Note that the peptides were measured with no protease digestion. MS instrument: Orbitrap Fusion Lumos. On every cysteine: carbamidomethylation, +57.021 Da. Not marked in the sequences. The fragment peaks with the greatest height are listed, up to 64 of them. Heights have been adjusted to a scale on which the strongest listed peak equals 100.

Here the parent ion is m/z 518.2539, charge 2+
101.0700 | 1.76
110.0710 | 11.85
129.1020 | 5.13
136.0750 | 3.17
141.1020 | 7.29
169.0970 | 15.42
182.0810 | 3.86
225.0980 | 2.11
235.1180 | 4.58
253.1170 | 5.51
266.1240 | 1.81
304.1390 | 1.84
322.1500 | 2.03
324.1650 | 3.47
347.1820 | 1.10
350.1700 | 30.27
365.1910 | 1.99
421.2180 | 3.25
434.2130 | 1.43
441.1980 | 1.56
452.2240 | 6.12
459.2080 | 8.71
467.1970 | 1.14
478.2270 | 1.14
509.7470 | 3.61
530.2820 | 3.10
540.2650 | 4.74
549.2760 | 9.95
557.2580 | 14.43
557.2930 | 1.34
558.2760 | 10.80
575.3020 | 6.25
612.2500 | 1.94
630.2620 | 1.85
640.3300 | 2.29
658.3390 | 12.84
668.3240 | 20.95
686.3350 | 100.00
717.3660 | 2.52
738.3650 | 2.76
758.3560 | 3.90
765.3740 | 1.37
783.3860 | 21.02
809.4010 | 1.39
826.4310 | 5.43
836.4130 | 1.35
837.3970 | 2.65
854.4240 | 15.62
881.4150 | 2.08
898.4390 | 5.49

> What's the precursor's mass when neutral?
That works out to 1034.493 Da: (m/z − 1.00728) × 2.

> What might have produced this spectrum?
HPSHVQPAY (confident)

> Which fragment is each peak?
101.0700	immonium Q
110.0710	immonium H
136.0750	immonium Y
141.1020	PA-28 internal
169.0970	PA internal
182.0810	y1
225.0980	SH internal
235.1180	b2
253.1170	y2
304.1390	b3-18
322.1500	b3
324.1650	SHV internal
350.1700	y3
365.1910	HVQ internal
421.2180	PSHV internal
441.1980	b4-18
452.2240	SHVQ internal
459.2080	b4
478.2270	y4
530.2820	a5
540.2650	b5-18
549.2760	PSHVQ internal
558.2760	b5
658.3390	a6
668.3240	b6-18
686.3350	b6
765.3740	b7-18
783.3860	b7
826.4310	a8
836.4130	b8-18
837.3970	b8-17
854.4240	b8
881.4150	y8-17
898.4390	y8

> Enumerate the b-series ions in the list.
b2, b3, b4, b5, b6, b7 and b8.

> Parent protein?
Ataxin-2 (ATXN2, Q99700, Homo sapiens), residues 1229 to 1237.